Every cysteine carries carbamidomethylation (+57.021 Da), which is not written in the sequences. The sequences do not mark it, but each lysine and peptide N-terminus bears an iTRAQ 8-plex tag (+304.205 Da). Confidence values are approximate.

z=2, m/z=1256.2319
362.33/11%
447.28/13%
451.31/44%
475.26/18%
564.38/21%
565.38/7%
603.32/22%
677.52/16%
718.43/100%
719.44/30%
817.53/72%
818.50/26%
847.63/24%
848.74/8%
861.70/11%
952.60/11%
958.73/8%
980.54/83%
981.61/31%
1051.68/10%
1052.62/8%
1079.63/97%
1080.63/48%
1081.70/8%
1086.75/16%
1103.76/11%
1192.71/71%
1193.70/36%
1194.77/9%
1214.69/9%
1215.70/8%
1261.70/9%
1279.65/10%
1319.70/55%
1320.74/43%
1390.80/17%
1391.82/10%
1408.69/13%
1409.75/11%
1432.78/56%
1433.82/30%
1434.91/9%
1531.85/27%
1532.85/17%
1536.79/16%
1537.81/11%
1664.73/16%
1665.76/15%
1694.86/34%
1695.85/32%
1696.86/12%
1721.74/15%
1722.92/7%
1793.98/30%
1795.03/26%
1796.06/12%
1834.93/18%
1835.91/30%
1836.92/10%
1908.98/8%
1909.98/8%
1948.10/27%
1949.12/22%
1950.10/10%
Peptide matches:
* GIQDVYVLSEQQGLLLK	0.99
Chemical formula: C100[13C]14H191N27[15N]2O33
Monoisotopic mass: 2510.4569 Da
Precursor mass error: -3.1 ppm
Intensity explained: 90%
Bonds covered: 15 of 16
From protein: Major vault protein (Mvp, Q62667)
Measured neutral mass: 2510.449 Da
Peak identities:
362.33/11% "b1+"
447.28/13% "a2+"
451.31/44% "y1+"
475.26/18% "b2+"
564.38/21% "y2+"
565.38/7% "y2+ isotope"
603.32/22% "b3+"
677.52/16% "y3+"
718.43/100% "b4+"
719.44/30% "b4+ isotope"
817.53/72% "b5+"
818.50/26% "b5+ isotope"
847.63/24% "y5+"
848.74/8% "y5+ isotope"
861.70/11% "unassigned"
952.60/11% "a6+"
958.73/8% "unassigned"
980.54/83% "b6+"
981.61/31% "b6+ isotope"
1051.68/10% "a7+"
1052.62/8% "unassigned"
1079.63/97% "b7+"
1080.63/48% "b7+ isotope"
1081.70/8% "unassigned"
1086.75/16% "y7-NH3+"
1103.76/11% "y7+"
1192.71/71% "b8+"
1193.70/36% "b8+ isotope"
1194.77/9% "unassigned"
1214.69/9% "y8-H2O+"
1215.70/8% "unassigned"
1261.70/9% "b9-H2O+"
1279.65/10% "b9+"
1319.70/55% "y9+"
1320.74/43% "y9+ isotope"
1390.80/17% "b10-H2O+"
1391.82/10% "b10-H2O+ isotope"
1408.69/13% "b10+"
1409.75/11% "b10+ isotope"
1432.78/56% "y10+"
1433.82/30% "y10+ isotope"
1434.91/9% "unassigned"
1531.85/27% "y11+"
1532.85/17% "y11+ isotope"
1536.79/16% "b11+"
1537.81/11% "b11+ isotope"
1664.73/16% "b12+"
1665.76/15% "b12+ isotope"
1694.86/34% "y12+"
1695.85/32% "y12+ isotope"
1696.86/12% "unassigned"
1721.74/15% "unassigned"
1722.92/7% "unassigned"
1793.98/30% "y13+"
1795.03/26% "y13+ isotope"
1796.06/12% "unassigned"
1834.93/18% "b14+"
1835.91/30% "unassigned"
1836.92/10% "unassigned"
1908.98/8% "y14+"
1909.98/8% "y14+ isotope"
1948.10/27% "b15+"
1949.12/22% "b15+ isotope"
1950.10/10% "unassigned"

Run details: Sample organism: Rattus rattus. Conditions of this sample: material: INS-1E insulinoma cells; strain: INS-1E. Digestion of the proteins employed trypsin. Tandem mass spectra were obtained on LTQ Orbitrap Velos by means of CID fragmentation. Fragment m/z values are accurate only to about 0.5.